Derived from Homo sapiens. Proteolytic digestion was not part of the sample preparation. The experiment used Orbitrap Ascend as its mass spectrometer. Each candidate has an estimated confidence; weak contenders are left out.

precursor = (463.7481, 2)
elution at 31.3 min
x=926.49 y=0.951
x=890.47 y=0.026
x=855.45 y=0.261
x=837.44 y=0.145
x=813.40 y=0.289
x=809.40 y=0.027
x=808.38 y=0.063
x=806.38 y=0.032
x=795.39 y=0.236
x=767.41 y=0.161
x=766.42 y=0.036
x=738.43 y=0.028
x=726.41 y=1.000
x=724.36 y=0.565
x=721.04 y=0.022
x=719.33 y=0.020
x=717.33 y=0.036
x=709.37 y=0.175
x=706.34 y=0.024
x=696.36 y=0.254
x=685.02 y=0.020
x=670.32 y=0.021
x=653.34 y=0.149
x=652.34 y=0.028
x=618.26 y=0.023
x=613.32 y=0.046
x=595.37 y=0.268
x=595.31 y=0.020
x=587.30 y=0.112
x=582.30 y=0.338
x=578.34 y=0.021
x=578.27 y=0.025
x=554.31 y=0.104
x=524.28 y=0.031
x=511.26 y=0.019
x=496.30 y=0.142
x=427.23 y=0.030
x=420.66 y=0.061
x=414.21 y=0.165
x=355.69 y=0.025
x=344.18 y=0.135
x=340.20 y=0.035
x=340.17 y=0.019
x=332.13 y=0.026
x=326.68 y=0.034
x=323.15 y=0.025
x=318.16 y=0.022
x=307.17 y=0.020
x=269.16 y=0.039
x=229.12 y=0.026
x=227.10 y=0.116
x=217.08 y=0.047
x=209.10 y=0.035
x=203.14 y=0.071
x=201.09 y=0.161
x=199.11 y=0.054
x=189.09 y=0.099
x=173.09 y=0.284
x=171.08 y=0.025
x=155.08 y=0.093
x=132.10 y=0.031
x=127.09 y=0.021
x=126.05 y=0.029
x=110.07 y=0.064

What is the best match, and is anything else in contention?
AEMVRHAL
Conf.: almost certain

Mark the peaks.
110.07: imm H
132.10: y1+
173.09: a2+
201.09: b2+
203.14: y2+
209.10: int HA
332.13: b3+
340.20: y3+
496.30: y4+
524.28: int MVRH
578.34: y5-NH3+
587.30: b5+
595.37: y5+
696.36: a6+
706.34: b6-H2O+
724.36: b6+
726.41: y6+
795.39: b7+
837.44: y7-H2O+
855.45: y7+
926.49: parent+